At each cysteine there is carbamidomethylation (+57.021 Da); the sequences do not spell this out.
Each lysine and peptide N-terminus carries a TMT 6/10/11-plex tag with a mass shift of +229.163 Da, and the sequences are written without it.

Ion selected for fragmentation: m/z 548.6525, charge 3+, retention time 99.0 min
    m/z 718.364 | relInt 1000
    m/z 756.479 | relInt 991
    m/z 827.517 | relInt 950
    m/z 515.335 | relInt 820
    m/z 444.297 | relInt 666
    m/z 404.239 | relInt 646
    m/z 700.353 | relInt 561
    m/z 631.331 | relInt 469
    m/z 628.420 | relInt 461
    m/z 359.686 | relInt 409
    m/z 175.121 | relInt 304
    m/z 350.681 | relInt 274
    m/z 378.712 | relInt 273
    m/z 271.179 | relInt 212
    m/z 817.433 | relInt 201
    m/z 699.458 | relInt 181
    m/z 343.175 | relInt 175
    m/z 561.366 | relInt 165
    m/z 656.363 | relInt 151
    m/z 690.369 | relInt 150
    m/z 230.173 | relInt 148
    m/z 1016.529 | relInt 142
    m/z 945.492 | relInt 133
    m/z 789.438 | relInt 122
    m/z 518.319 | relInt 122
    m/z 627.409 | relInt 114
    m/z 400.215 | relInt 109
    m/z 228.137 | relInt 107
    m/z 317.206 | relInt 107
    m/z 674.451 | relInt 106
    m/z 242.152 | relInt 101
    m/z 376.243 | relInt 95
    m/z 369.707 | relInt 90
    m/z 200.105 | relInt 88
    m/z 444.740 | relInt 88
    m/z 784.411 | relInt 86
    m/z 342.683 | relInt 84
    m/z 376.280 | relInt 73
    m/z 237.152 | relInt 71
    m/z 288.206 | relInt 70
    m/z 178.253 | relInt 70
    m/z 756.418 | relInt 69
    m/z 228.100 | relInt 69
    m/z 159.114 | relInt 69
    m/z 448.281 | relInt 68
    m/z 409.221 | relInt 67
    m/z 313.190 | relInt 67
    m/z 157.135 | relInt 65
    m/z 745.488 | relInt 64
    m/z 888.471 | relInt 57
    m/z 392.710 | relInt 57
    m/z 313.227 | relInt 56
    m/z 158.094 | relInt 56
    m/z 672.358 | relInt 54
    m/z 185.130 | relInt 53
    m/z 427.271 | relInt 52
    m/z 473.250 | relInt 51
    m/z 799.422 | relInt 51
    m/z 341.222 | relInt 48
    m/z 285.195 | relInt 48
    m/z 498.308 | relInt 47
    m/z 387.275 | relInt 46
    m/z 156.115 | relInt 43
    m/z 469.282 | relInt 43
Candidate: SSP(ox)NSVAGALAGVLR
Posterior probability: 0.75
Runners-up: something unlisted - 0.25
Measured neutral mass: 1642.936 Da
Peak annotations: y1 (175.121) | y2 (288.206) | y3 (387.275) | y4 (444.297) | y5 (515.335) | y6 (628.420) | y7 (699.458) | y8 (756.479) | y9 (827.517) | b1 (317.206) | b2 (404.239) | b4 (631.331) | b5 (718.364) | b6 (817.433) | b7 (888.471) | b8 (945.492) | b9 (1016.529) | y1-NH3 (158.094) | y2-NH3 (271.179) | y4-NH3 (427.271) | y5-NH3 (498.308) | b5-H2O (700.353) | b6-H2O (799.422) | a2 (376.243) | a5 (690.369) | a6 (789.438) | int(AL-CO) (157.135) | int(AL) (185.130) | int(AGA) (200.105) | int(P(ox)N) (228.100) | int(VAG) (228.137) | int(GAL) (242.152) | int(AGAL) (313.190) | int(LAGV) (341.222) | tag ion (230.173)

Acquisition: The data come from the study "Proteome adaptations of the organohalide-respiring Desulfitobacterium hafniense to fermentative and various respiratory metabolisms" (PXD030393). Source organism: Desulfitobacterium hafniense DCB-2. The sample: strain: DCB-2; material: cells; extract: OFF-Gel peptide fraction; fraction: 12. The enzyme used for digestion was trypsin. The instrument was Orbitrap Fusion Lumos, and the fragmentation method was HCD.